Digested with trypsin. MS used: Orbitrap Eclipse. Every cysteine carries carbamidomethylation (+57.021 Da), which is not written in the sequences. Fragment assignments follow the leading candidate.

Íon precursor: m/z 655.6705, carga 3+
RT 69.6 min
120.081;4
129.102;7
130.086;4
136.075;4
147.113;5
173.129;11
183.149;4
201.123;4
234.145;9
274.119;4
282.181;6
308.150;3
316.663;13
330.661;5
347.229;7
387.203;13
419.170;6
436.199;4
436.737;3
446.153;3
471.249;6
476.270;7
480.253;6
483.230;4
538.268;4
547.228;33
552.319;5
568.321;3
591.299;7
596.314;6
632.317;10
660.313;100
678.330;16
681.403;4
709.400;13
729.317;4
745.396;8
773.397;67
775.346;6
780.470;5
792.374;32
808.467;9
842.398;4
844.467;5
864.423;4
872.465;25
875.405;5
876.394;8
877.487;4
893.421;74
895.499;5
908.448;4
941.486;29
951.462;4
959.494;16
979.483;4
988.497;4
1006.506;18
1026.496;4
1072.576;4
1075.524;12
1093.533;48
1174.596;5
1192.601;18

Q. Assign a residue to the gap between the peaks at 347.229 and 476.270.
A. The peaks are 129.041 apart, matching glutamate (E) with residue mass 129.043.

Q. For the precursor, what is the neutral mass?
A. 1963.990 Da, found by subtracting 1.00728 from the m/z and multiplying the difference by 3.

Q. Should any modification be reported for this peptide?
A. Modified: yes (oxidation on M2).

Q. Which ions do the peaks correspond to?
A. 147.113 y1 | 234.145 y2 | 347.229 y3 | 476.270 y4 | 591.299 y5 | 678.330 y6 | 792.374 y7 | 893.421 y8 | 1006.506 y9 | 1093.533 y10 | 1192.601 y11 | 419.170 b3 | 547.228 b4 | 274.119 b4 2+ | 660.313 b5 | 330.661 b5 2+ | 773.397 b6 | 387.203 b6 2+ | 872.465 b7 | 436.737 b7 2+ | 959.494 b8 | 480.253 b8 2+ | 1072.576 b9 | 129.102 y1-H2O | 130.086 y1-NH3 | 775.346 y7-NH3 | 875.405 y8-H2O | 876.394 y8-NH3 | 988.497 y9-H2O | 1075.524 y10-H2O | 538.268 y10-H2O 2+ | 1174.596 y11-H2O | 483.230 b4-CH4SO | 596.314 b5-CH4SO | 709.400 b6-CH4SO | 808.467 b7-CH4SO | 895.499 b8-CH4SO | 941.486 b8-H2O | 471.249 b8-H2O 2+ | 632.317 a5 | 844.467 a7 | 173.129 int. SL-CO | 201.123 int. SL | 446.153 int. NSDE

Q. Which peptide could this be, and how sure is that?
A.
1. RM[Oxidation]DQILVSLTNSDELSK - near certain

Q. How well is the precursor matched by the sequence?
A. Theory gives m/z 655.6701; the error is then +0.6 ppm.